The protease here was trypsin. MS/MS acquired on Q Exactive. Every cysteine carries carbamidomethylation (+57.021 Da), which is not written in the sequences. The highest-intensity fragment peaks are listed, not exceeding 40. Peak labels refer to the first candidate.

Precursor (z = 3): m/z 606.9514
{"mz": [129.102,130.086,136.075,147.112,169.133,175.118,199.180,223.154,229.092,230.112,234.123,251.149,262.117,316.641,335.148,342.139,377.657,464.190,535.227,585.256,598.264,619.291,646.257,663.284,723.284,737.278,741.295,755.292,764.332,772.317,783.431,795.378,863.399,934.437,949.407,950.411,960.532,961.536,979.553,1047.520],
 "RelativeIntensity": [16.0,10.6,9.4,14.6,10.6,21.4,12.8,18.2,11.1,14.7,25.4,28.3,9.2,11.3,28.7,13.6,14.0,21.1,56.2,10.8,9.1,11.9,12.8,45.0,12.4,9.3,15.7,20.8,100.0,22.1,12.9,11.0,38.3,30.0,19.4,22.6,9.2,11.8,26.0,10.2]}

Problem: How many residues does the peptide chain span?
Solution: Residues: 16.

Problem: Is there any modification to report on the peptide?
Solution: Modifications to report: none.

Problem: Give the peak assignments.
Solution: y1 (175.118) | y2 (335.148) | y3 (464.190) | y4 (535.227) | y5 (663.284) | y6 (764.332) | y7 (863.399) | y8 (934.437) | y9 (1047.520) | b2 (229.092) | b7 (772.317) | y5-17 (646.257) | b7-17 (755.292) | QT internal (230.112)

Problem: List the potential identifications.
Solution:
#1 NNENQTALAVTQAECR (confident, 99%)

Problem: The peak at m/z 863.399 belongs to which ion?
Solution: m/z 863.399, ion y7, the last 7 residues (VTQAECR), charge 1+.

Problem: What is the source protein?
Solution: Kinectin 1 (KTN1, A0A671USY5), residues 936 to 951.

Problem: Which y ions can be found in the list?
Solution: y1, y2, y3, y4, y5, y6, y7, y8 and y9.

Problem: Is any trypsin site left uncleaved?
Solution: Missed cleavages: none.